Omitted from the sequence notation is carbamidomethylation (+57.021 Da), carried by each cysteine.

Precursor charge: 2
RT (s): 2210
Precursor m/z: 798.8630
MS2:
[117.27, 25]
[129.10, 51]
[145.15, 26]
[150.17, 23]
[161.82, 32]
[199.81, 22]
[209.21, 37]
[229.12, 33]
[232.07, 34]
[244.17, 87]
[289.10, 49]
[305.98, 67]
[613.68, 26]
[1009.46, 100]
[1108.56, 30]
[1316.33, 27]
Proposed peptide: ACGAEVGCSNIAYPK
Certainty: 90%
Mods: only the fixed ones | Molecular formula: C66H105N19O23S2 | Share of listed intensity explained: 57% | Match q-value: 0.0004 | Protein: Sodium/mannose cotransporter SLC5A10 (SLC5A10, A0PJK1) | Location: 341-355 | Taxon: Homo sapiens | Measured neutral mass: 1595.711 Da | Order not fixed by the main ion series: A1-C2, A4-E5, G7-Y13, P14-K15
Fragment assignments:
244.17  y2+
1009.46  y9+
1108.56  y10+
232.07  b2+
289.10  b3+
129.10  y1-H2O+
229.12  internal EV

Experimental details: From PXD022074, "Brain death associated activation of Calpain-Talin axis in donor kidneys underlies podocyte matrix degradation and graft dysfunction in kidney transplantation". organism=Homo sapiens. The sample: run type: fraction series; material: kidney cortex biopsy, pooled; fraction: gel slice 07. Enzyme: trypsin. Spectrometer: Q Exactive HF.